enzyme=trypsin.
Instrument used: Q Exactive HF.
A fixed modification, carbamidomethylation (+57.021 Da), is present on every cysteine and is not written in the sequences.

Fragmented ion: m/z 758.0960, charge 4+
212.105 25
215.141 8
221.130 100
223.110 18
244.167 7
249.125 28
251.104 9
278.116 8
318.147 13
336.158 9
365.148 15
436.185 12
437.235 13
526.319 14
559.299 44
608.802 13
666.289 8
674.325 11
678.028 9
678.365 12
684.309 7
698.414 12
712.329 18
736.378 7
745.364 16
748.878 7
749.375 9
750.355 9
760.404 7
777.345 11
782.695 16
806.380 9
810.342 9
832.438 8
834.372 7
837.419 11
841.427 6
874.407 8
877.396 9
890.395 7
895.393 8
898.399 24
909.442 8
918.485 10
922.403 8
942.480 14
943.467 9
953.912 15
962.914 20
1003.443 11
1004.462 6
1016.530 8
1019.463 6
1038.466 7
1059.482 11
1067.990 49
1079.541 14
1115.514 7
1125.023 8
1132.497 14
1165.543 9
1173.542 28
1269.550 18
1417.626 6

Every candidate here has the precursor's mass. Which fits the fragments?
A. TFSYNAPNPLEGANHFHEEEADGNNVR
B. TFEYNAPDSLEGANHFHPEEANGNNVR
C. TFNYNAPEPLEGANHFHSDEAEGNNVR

The answer is A. Matched b and y ions per candidate: 22 for A, 2 for B and 4 for C.

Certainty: confident
Assignments: a_2 at 221.130, y_19(2+) at 1067.990, y_5 at 559.299, y_21(2+) at 1173.542, b_2 at 249.125, internal PN at 212.105, y_16(2+) at 898.399, y_17(2+) at 962.914, internal SY-28 at 223.110, y_11 at 1269.550, y_19(3+) at 712.329, y_21(3+) at 782.695, y_7 at 745.364, y_17-18(2+) at 953.912, internal SYN at 365.148, y_10 at 1132.497, b_3-18 at 318.147, internal SYNA at 436.185, y_9 at 1003.443, y_6 at 674.325, y_19-17(2+) at 1059.482, y_13(2+) at 777.345, b_8-18 at 877.396, y_22(3+) at 806.380, b_3 at 336.158, internal SY at 251.104, y_20(2+) at 1125.023, b_8 at 895.393, y_8 at 874.407, internal YN at 278.116, b_6-18 at 666.289, b_6 at 684.309, y_14(2+) at 834.372, y_18(2+) at 1019.463